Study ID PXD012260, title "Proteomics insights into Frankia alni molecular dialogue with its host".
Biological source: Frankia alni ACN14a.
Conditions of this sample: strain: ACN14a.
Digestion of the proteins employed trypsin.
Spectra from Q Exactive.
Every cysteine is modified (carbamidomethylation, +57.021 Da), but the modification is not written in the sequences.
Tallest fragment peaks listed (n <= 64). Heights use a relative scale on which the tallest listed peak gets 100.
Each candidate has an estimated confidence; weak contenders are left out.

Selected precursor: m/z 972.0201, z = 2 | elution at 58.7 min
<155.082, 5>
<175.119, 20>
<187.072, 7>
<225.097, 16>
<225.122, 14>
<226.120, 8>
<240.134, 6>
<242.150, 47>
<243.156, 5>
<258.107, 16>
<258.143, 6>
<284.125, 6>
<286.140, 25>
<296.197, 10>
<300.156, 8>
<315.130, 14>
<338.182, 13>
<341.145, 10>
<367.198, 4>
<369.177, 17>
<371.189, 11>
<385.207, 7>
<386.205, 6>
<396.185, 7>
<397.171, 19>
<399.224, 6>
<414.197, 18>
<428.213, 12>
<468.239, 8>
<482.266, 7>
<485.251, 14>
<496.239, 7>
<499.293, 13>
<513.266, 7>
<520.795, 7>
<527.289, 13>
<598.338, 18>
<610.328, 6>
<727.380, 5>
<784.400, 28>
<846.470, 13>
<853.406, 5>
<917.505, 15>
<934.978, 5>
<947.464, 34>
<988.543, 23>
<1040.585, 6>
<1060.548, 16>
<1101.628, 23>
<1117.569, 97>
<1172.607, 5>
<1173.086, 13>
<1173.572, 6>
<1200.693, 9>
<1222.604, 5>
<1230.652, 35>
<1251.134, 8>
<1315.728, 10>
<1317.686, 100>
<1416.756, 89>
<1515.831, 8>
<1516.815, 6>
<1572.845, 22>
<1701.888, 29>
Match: IQEGVVSLGLYGEIFYR
Conf.: very strong
Mods: none
Calculated monoisotopic mass: 1942.0200 Da
Precursor error: +2.9 ppm
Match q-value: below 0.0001
Protein match: Propionyl-CoA carboxylase beta chain (PCCase) (Propanoyl-CoA:carbon dioxide ligase) (pcc, Q0RRE6)
Residues: 101-117
Species: Frankia alni
Neutral mass: 1942.026 Da
Residues whose order the peaks leave open: I1-Q2
What each peak is: 175.12 -> y1; 187.07 -> internal EG; 225.12 -> b2-NH3; 240.13 -> internal SLG-H2O; 242.15 -> b2; 258.11 -> internal QE; 258.14 -> internal SLG; 286.14 -> internal EGV; 300.16 -> internal GEI; 315.13 -> internal QEG; 338.18 -> y2; 371.19 -> b3; 385.21 -> internal EGVV; 414.20 -> internal QEGV; 428.21 -> b4; 485.25 -> y3; 598.34 -> y4; 727.38 -> y5; 784.40 -> y6; 947.46 -> y7; 1060.55 -> y8; 1117.57 -> y9; 1230.65 -> y10; 1317.69 -> y11; 1416.76 -> y12; 1515.83 -> y13; 1572.85 -> y14; 1701.89 -> y15